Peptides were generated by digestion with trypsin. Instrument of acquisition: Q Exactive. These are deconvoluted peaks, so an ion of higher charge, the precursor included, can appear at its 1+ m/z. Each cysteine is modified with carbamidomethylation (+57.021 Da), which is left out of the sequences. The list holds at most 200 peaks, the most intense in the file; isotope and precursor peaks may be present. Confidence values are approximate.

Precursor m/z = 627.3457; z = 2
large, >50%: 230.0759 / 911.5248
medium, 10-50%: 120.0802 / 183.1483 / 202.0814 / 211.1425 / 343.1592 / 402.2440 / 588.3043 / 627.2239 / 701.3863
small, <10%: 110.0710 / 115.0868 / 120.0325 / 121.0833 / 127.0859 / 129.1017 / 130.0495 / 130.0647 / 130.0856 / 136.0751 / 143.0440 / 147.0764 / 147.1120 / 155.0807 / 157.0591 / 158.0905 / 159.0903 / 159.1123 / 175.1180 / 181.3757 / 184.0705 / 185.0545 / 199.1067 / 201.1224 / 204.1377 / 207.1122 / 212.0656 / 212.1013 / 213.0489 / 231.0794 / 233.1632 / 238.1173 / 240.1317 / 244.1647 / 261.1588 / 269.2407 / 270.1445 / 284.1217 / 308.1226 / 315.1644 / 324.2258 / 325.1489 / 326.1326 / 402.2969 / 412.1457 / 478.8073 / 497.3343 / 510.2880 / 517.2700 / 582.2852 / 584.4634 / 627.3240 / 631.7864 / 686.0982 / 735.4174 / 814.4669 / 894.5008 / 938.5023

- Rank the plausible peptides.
  NDIPLIADGGIR (confident, 99%)

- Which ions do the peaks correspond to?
  m/z 158.0905: y1-NH3+
m/z 175.1180: y1+
m/z 183.1483: internal-IP-CO
m/z 202.0814: a2+
m/z 211.1425: internal-IP
m/z 212.0656: b2-H2O+
m/z 213.0489: b2-NH3+
m/z 230.0759: b2+
m/z 231.0794: b2+ M+1
m/z 315.1644: a3+
m/z 324.2258: internal-IPL
m/z 325.1489: b3-H2O+
m/z 326.1326: b3-NH3+
m/z 343.1592: b3+
m/z 402.2440: y4+
m/z 510.2880: internal-PLIAD
m/z 517.2700: y5+
m/z 588.3043: y6+
m/z 701.3863: y7+
m/z 814.4669: y8+
m/z 894.5008: y9-NH3+
m/z 911.5248: y9+

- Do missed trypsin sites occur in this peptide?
  No missed sites.